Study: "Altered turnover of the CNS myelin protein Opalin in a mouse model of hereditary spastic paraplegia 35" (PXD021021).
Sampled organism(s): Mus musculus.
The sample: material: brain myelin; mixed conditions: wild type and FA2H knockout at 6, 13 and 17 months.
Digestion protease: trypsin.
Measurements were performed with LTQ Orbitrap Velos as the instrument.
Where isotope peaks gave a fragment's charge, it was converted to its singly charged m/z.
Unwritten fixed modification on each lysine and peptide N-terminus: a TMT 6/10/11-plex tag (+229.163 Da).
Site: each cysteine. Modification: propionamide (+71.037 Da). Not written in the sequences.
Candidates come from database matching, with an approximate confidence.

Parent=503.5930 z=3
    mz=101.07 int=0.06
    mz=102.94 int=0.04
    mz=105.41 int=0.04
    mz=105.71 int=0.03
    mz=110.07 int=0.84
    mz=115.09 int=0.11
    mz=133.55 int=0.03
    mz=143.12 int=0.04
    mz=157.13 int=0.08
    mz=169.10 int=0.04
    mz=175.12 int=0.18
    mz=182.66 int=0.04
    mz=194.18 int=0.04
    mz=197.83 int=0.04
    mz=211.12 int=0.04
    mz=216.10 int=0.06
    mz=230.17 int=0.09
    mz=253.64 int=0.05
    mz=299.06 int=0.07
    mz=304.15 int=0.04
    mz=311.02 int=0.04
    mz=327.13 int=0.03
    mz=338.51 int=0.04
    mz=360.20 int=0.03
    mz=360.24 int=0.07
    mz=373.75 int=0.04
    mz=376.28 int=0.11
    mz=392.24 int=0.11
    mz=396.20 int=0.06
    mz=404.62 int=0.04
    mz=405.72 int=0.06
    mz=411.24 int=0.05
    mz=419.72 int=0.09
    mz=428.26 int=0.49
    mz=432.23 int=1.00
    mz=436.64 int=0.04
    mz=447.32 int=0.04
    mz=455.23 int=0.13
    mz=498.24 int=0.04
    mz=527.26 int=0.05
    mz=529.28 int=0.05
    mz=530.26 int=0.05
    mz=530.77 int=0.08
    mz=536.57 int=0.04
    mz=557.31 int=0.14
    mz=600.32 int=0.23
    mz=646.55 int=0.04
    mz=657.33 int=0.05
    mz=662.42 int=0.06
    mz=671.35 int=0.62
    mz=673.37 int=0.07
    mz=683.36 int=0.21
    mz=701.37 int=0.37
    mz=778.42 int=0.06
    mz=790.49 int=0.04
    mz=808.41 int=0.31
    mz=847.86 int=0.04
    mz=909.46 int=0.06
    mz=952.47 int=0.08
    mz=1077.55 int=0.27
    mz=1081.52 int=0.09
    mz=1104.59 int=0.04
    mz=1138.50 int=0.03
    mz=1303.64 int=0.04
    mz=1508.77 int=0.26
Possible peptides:
1. SDPATHNEPGVR [0.99]
Molecular formula: C60[13C]4H102N19[15N]O22 | Monoisotopic mass: 1507.7582 Da | Precursor mass error: -0.7 ppm | Bond coverage: 8 of 11 | Organism: Mus musculus | Observed mass: 1507.757 Da | Specificity: one end was not made by the enzyme | Stretches of unproven order: S1-D2, P9-V11
Peak identities:
| m/z | ion |
|---|---|
| 175.12 | y1 |
| 428.26 | y4 |
| 557.31 | y5 |
| 671.35 | y6 |
| 808.41 | y7 |
| 909.46 | y8 |
| 455.23 | y8++ |
| 1077.55 | y10 |
| 432.23 | b2 |
| 529.28 | b3 |
| 600.32 | b4 |
| 701.37 | b5 |
| 419.72 | b6++ |
| 952.47 | b7 |
| 1081.52 | b8 |
| 411.24 | y4-NH3 |
| 396.20 | y7-NH3++ |
| 530.77 | y10-NH3++ |
| 683.36 | b5-H2O |
| 673.37 | a5 |
| 1508.77 | precursor |
| 169.10 | PA internal |
| 110.07 | imm H |
| 230.17 | tag ion |